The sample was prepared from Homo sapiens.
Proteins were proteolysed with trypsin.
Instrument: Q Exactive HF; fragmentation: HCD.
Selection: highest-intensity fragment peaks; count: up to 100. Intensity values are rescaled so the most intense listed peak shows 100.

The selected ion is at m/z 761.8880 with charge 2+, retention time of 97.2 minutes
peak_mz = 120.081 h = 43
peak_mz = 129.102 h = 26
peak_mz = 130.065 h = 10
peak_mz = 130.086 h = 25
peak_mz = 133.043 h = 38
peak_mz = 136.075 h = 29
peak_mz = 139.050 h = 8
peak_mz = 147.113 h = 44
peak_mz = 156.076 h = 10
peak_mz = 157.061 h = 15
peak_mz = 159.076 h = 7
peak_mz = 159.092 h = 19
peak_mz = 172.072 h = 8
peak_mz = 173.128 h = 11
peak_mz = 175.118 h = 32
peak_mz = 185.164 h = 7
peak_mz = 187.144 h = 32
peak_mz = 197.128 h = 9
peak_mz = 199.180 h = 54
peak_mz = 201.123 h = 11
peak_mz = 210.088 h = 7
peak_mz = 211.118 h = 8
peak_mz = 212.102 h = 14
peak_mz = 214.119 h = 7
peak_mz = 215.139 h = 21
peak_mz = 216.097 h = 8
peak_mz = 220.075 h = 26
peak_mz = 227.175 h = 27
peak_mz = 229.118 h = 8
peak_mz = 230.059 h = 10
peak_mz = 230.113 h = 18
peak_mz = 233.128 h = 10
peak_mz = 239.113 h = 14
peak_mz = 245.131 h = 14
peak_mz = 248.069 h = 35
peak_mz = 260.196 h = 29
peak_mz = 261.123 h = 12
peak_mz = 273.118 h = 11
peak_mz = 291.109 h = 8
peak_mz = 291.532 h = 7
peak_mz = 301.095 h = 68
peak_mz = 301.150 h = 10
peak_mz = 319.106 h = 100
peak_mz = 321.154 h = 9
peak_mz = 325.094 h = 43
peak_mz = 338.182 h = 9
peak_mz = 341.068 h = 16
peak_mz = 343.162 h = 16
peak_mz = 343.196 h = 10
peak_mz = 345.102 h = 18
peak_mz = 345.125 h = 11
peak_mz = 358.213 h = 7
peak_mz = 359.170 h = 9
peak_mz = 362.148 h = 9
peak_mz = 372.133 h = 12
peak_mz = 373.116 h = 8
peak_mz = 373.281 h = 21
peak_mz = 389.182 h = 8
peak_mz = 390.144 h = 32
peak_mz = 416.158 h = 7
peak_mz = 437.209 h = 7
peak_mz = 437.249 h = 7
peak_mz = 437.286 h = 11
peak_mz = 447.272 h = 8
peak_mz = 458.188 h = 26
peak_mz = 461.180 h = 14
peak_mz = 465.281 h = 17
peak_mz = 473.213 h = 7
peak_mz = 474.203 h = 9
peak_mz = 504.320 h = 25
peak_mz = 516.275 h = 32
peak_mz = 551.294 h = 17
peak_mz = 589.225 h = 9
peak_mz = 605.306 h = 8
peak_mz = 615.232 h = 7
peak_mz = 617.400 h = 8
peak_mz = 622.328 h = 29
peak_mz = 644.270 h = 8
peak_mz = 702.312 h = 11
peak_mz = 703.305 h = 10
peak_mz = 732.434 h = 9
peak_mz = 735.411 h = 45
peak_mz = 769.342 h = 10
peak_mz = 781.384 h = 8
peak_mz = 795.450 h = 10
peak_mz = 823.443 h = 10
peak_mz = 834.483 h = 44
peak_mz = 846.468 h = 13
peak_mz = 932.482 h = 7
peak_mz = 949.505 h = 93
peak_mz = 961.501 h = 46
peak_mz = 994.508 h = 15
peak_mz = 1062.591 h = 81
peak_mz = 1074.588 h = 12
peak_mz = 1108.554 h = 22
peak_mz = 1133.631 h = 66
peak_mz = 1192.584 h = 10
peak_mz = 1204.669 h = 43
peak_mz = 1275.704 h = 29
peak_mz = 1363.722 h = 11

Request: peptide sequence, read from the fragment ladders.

The uncharged mass of the precursor at m/z 761.8880 (2+) is 1521.761 Da.

y series, C-terminal residue first, counted from water plus a proton (19.018):
y1 175.118: +156.100 = R
y2 338.182: +163.064 = Y
y3 437.249: +99.067 = V
y4 551.294: +114.045 = N
y5 622.328: +71.034 = A
y6 735.411: +113.083 = L/I
y7 834.483: +99.072 = V
y8 949.505: +115.022 = D
y9 1062.591: +113.086 = L/I
y10 1133.631: +71.040 = A
y11 1204.669: +71.038 = A
y12 1275.704: +71.035 = A
Step from the final y ion to the whole peptide (MH+): 247.06 = a gap (could be C(+57.02) + S, in either order)

b series (read from the N-terminus; start 1.007, a proton):
b2 248.069: +247.062 = a gap (could be C(+57.02) + S, in either order)
b3 319.106: +71.037 = A
b4 390.144: +71.038 = A
b5 461.180: +71.036 = A

Reading, N- to C-terminus: <247.062>AAALDVLANVYR (unresolved stretches are given as masses). L stands for leucine or isoleucine, which have the same mass.

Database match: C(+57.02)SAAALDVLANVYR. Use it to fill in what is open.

C(+57.02)S weighs 247.063, for the gap of 247.062.
The whole peptide comes to 1521.761 Da, against 1521.761 measured.

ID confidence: very high
Peak labels: {"b_3": 319.106, "y_8": 949.505, "y_9": 1062.591, "b_3-H2O": 301.095, "y_10": 1133.631, "y_6": 735.411, "y_7": 834.483, "y_11": 1204.669, "a_1": 133.043, "b_2": 248.069, "b_4": 390.144, "y_1": 175.118, "Y immonium": 136.075, "y_12": 1275.704, "y_5": 622.328, "a_2": 220.075, "internal-SAA": 230.113, "y_4": 551.294, "internal-SAA-H2O": 212.102, "b_5": 461.180, "b_4-H2O": 372.133, "internal-LD-CO": 201.123, "b_2-H2O": 230.059, "internal-SAAA": 301.150, "y_2": 338.182, "y_2-NH3": 321.154, "a_4": 362.148, "internal-LD": 229.118, "y_5-NH3": 605.306, "a_3": 291.109, "internal-SA": 159.076, "internal-NV": 214.119, "y_8-NH3": 932.482, "y_3": 437.249}
Likely also present: IITHPNFNGNTLDNDIMLIK, 3+, precursor 761.72. Ions: y_1 147.113, b_2 227.175, y_2 260.196, y_3 373.281, b_4 465.281, y_4 504.320, y_5 617.400, y_6 732.434, b_7 823.443, y_7 846.468, y_8 961.501, b_9 994.508, y_9 1074.588, b_10 1108.554